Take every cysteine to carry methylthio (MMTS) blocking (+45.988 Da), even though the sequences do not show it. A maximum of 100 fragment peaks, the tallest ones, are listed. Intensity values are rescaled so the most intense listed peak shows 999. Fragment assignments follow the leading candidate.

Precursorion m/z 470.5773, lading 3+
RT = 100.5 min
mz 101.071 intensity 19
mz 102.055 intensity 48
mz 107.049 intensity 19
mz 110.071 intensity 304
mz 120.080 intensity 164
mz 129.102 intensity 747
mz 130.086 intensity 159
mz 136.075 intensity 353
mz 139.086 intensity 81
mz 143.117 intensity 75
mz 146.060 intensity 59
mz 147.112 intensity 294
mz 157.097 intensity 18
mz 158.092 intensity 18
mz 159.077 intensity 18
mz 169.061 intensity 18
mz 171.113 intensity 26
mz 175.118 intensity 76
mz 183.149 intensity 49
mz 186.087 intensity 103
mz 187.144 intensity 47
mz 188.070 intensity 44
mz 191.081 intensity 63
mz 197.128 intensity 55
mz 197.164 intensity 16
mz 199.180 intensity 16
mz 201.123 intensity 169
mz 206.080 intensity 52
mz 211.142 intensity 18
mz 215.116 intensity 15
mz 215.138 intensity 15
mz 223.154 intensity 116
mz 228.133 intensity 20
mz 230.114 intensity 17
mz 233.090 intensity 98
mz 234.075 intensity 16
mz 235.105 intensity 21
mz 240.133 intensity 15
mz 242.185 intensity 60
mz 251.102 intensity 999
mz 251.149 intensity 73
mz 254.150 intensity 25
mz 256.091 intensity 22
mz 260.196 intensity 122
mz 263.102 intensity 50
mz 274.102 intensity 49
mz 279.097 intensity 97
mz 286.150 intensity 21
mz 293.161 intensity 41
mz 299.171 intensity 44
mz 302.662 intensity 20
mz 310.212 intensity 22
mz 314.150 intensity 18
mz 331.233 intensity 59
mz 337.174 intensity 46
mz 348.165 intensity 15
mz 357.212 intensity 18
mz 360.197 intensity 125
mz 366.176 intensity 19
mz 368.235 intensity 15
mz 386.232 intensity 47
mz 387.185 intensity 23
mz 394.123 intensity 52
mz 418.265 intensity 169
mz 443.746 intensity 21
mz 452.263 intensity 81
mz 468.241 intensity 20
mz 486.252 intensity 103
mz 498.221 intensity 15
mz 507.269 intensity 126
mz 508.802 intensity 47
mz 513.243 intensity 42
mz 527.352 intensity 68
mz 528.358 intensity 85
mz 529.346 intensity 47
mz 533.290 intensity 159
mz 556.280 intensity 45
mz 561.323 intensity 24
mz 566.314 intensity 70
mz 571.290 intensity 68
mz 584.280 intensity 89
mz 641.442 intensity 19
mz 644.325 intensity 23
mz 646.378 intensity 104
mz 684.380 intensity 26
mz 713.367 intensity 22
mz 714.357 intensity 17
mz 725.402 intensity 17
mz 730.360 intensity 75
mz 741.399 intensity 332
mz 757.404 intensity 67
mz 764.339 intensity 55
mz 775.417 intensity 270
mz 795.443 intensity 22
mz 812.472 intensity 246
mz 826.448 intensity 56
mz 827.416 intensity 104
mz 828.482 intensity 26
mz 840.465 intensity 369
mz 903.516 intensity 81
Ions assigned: 147.112 y1, 260.196 y2, 331.233 y3, 418.265 y4, 533.290 y5, 646.378 y6, 775.417 y7, 903.516 y8, 452.263 y8++, 508.802 y9++, 566.314 y10++, 279.097 b2, 394.123 b3, 764.339 b6, 129.102 y1-H2O, 130.086 y1-NH3, 242.185 y2-H2O, 201.123 y4-NH3++, 757.404 y7-H2O, 443.746 y8-NH3++, 251.102 a2, 256.091 DSA-H2O internal, 274.102 DSA internal, 357.212 DLK internal, 387.185 IDSA internal, 486.252 DLKE internal, 102.055 Imm-E, 136.075 Imm-Y
Assignment: DYDLKEIDSAIK
Confidence in the match: near certain, 99%
Chemical formula: C62H100N14O23; Monoisotopic mass: 1408.7086 Da; Error: +1.1 ppm; Matched intensity: 51%; Bond coverage: 10 of 11; Protein match: SRP-independent targeting protein 3 (PHO88, P38264); Taxon: Saccharomyces cerevisiae; Measured neutral mass: 1408.710 Da

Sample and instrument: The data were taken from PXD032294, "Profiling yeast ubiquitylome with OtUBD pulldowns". Source organism: Saccharomyces cerevisiae. Protease used: trypsin. Measured on Q Exactive.